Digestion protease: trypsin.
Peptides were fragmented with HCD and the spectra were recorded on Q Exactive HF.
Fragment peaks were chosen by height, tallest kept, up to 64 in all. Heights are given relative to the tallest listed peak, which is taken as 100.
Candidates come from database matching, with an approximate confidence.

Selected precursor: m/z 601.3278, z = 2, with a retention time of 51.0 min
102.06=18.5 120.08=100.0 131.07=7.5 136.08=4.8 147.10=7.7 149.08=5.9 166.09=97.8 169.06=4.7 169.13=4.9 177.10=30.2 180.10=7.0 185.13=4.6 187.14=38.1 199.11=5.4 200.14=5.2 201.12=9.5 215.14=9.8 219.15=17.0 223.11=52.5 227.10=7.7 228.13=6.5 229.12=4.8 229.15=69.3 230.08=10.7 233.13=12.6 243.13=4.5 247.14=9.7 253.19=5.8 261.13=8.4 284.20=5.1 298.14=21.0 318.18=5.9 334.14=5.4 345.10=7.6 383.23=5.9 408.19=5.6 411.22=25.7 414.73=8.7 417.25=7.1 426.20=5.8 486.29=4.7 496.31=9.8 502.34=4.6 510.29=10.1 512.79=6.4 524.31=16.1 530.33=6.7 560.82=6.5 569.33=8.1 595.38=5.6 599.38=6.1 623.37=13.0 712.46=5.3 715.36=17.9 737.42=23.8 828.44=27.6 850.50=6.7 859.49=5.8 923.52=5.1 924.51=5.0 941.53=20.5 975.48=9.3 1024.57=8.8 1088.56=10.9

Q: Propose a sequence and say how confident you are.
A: LPEALVNIEGF
Confidence: high

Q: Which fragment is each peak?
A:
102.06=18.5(imm. E) 120.08=100.0(imm. F) 131.07=7.5(?) 136.08=4.8(?) 147.10=7.7(?) 149.08=5.9(?) 166.09=97.8(y1) 169.06=4.7(?) 169.13=4.9(?) 177.10=30.2(?) 180.10=7.0(?) 185.13=4.6(?) 187.14=38.1(?) 199.11=5.4(?) 200.14=5.2(?) 201.12=9.5(?) 215.14=9.8(?) 219.15=17.0(?) 223.11=52.5(y2) 227.10=7.7(?) 228.13=6.5(?) 229.12=4.8(?) 229.15=69.3(?) 230.08=10.7(?) 233.13=12.6(?) 243.13=4.5(?) 247.14=9.7(?) 253.19=5.8(?) 261.13=8.4(?) 284.20=5.1(ALV internal) 298.14=21.0(PEA internal) 318.18=5.9(?) 334.14=5.4(y3-H2O) 345.10=7.6(?) 383.23=5.9(a4) 408.19=5.6(?) 411.22=25.7(b4) 414.73=8.7(?) 417.25=7.1(?) 426.20=5.8(?) 486.29=4.7(?) 496.31=9.8(a5) 502.34=4.6(?) 510.29=10.1(PEALV internal) 512.79=6.4(?) 524.31=16.1(b5) 530.33=6.7(?) 560.82=6.5(?) 569.33=8.1(?) 595.38=5.6(a6) 599.38=6.1(?) 623.37=13.0(b6) 712.46=5.3(?) 715.36=17.9(?) 737.42=23.8(b7) 828.44=27.6(?) 850.50=6.7(b8) 859.49=5.8(?) 923.52=5.1(?) 924.51=5.0(?) 941.53=20.5(?) 975.48=9.3(?) 1024.57=8.8(?) 1088.56=10.9(y10)

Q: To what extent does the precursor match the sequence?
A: Calculated m/z 601.3268 implies an error of +1.7 ppm.